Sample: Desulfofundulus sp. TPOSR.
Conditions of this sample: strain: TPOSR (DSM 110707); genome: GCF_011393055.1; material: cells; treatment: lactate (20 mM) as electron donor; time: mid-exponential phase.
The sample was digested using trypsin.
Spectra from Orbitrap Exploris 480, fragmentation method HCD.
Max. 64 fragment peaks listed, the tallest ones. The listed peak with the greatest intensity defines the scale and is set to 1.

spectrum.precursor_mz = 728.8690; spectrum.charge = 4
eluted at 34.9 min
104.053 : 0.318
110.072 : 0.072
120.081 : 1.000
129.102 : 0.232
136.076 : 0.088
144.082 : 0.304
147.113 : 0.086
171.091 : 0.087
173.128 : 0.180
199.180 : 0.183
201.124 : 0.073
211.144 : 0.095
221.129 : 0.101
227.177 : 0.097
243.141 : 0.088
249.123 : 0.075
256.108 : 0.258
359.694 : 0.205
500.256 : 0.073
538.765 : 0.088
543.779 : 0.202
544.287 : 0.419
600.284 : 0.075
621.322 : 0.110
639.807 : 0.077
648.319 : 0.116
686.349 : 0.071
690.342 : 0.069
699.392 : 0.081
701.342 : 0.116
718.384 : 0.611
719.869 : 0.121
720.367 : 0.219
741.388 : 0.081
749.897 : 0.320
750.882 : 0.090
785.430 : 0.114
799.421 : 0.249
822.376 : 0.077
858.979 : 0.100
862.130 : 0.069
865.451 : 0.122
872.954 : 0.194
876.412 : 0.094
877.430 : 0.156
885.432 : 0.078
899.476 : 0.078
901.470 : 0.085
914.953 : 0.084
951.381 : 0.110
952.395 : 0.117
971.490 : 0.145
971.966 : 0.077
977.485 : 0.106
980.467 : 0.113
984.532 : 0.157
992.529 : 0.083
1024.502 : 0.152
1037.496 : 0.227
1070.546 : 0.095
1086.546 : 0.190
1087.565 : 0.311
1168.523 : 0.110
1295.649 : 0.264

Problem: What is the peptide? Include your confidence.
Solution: {"LINKETGEVKEQEVFMGDFPLMTEK": "99%"}

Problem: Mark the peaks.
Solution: 104.053 is Imm-M, 120.081 is Imm-F, 129.102 is y1-18, 147.113 is y1, 199.180 is a2, 211.144 is internal-PL, 227.177 is b2, 359.694 is y6(2+), 500.256 is b13(3+), 621.322 is y5, 699.392 is b6, 701.342 is y6-17, 718.384 is y6, 741.388 is b13-17(2+), 749.897 is b13(2+), 799.421 is b14(2+), 865.451 is y7, 872.954 is b15(2+), 980.467 is y8, 984.532 is b9, 1024.502 is b18(2+), 1037.496 is y9, 1168.523 is y10

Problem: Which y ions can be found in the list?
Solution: y1, y5, y6, y7, y8, y9 and y10.

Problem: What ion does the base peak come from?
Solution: It is Imm-F at m/z 120.081: the immonium ion of phenylalanine.

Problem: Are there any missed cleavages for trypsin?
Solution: Yes, 2: after K4 and K10.